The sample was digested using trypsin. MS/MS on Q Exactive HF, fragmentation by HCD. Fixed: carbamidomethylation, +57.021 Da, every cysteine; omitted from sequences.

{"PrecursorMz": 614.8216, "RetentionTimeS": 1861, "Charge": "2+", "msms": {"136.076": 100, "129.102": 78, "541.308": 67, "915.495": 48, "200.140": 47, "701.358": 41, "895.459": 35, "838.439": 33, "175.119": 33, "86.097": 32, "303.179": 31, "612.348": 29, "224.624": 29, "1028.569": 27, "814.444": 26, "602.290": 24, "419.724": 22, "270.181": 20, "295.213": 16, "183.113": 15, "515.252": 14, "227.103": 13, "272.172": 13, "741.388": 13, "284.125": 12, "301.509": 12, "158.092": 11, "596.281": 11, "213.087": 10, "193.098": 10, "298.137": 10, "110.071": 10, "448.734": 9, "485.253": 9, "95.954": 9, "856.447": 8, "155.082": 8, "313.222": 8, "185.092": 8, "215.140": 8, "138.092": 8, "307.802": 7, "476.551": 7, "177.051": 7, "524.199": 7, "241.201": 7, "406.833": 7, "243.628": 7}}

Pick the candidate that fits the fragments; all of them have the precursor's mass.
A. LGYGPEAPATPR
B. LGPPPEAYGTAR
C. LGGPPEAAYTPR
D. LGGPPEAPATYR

(A)

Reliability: firm
Labelled peaks: L/I immonium = 86.097, Y immonium = 136.076, y1-NH3 = 158.092, y1 = 175.119, y2 = 272.172, internal GPE = 284.125, internal PEA = 298.137, y8++ = 419.724, y5 = 541.308, y6 = 612.348, y7 = 741.388, y8 = 838.439, y9 = 895.459
Probably mixed in: AKLTIVSPDAGR, 2+, precursor 614.36. Ions: b2 = 200.140, y3 = 303.179, b3 = 313.222, y6 = 602.290, y7 = 701.358, y8 = 814.444, y9 = 915.495, y10 = 1028.569